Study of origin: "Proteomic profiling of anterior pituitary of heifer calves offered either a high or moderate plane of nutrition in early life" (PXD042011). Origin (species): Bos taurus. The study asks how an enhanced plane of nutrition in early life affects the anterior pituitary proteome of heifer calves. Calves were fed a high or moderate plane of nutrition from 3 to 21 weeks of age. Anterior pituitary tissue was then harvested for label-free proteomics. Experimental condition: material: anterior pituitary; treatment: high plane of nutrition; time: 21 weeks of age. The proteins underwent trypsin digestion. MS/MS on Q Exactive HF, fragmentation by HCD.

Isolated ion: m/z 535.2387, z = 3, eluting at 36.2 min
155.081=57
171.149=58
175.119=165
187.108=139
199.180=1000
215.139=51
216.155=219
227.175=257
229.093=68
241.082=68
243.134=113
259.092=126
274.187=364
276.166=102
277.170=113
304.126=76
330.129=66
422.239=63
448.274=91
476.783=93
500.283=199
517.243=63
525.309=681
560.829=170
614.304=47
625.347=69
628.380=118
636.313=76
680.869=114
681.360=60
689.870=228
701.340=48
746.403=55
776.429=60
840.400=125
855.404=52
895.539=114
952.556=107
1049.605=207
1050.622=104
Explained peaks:
ion	m/z
y(5)	614.304
y(7)	840.400
b(2)	229.093
Proposed peptide: NNIDFC[+57.0215]PEC[+57.0215]GHLK (90%)
Mods: carbamidomethylation on C6 and carbamidomethylation on C9
Formula: C67H102N20O22S2
Matched intensity: 4%
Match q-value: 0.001
Protein match: Large ribosomal subunit protein bL32m (MRPL32, Q2TBI6)
Residues: 105-117
Neutral mass: 1602.694 Da
Stretches of unproven order: I3-C6, P7-E8, C9-K13
Likely interfering peptide: IIEEAPGPGIKPEVR, 3+, precursor 535.64. Ions: y(1) 175.119, b(2) 227.175, y(2) 274.187, y(4) 500.283, y(5) 628.380, y(8) 895.539, y(9) 952.556, y(10) 1049.605